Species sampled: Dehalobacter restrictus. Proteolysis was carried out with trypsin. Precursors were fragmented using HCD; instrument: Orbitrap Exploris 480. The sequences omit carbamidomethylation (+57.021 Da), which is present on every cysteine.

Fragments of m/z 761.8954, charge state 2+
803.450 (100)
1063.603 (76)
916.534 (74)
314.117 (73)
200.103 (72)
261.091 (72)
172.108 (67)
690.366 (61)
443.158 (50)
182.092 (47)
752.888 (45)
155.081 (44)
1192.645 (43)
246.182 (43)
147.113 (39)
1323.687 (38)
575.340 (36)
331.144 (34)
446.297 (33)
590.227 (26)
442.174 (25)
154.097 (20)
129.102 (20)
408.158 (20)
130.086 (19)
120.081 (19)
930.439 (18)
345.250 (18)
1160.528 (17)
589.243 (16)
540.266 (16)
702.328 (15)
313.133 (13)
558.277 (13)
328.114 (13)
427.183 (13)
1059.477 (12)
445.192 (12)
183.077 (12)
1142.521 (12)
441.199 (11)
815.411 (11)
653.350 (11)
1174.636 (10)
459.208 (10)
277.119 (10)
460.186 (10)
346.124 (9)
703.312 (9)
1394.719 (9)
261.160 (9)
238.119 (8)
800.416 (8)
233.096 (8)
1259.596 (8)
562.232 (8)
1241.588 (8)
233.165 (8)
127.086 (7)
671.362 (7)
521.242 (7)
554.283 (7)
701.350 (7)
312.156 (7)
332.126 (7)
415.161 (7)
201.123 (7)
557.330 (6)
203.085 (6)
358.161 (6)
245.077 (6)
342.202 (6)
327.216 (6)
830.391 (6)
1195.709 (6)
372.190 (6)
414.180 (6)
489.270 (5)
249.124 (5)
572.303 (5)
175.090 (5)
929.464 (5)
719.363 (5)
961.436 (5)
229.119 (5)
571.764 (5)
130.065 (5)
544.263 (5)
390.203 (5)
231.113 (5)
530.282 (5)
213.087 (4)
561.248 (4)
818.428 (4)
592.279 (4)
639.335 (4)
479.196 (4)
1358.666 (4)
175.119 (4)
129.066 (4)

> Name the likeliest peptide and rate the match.
QAMEFLLDETVVK
Reliability: high

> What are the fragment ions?
* 120.081 = imm(F)
* 129.102 = y1-H2O
* 130.086 = y1-NH3
* 147.113 = y1
* 172.108 = a2
* 175.090 = internal AM-CO
* 182.092 = b2-H2O
* 183.077 = b2-NH3
* 200.103 = b2
* 201.123 = internal TV
* 203.085 = internal AM
* 229.119 = internal LD
* 233.096 = internal ME-CO
* 233.165 = internal FL-CO
* 245.077 = internal DE
* 246.182 = y2
* 249.124 = internal EF-CO
* 261.091 = internal ME
* 261.160 = internal FL
* 277.119 = internal EF
* 313.133 = b3-H2O
* 314.117 = b3-NH3
* 328.114 = internal DET-H2O
* 331.144 = b3
* 332.126 = internal AME
* 342.202 = internal LLD
* 345.250 = y3
* 346.124 = internal DET
* 358.161 = internal LDE
* 372.190 = internal EFL-H2O
* 390.203 = internal EFL
* 408.158 = internal MEF
* 442.174 = b4-H2O
* 443.158 = b4-NH3
* 445.192 = internal DETV
* 446.297 = y4
* 459.208 = internal LDET
* 460.186 = b4
* 479.196 = internal AMEF
* 489.270 = internal FLLD
* 521.242 = internal MEFL
* 557.330 = y5-H2O
* 575.340 = y5
* 589.243 = b5-H2O
* 590.227 = b5-NH3
* 690.366 = y6
* 702.328 = b6-H2O
* 703.312 = b6-NH3
* 752.888 = prec-H2O 2+
* 803.450 = y7
* 815.411 = b7-H2O
* 916.534 = y8
* 930.439 = b8-H2O
* 1059.477 = b9-H2O
* 1063.603 = y9
* 1160.528 = b10-H2O
* 1174.636 = y10-H2O
* 1192.645 = y10
* 1259.596 = b11-H2O
* 1323.687 = y11
* 1358.666 = b12-H2O
* 1394.719 = y12

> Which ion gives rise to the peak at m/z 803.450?
mz=803.450; ion=y7; description=the last 7 residues (LDETVVK), charge 1+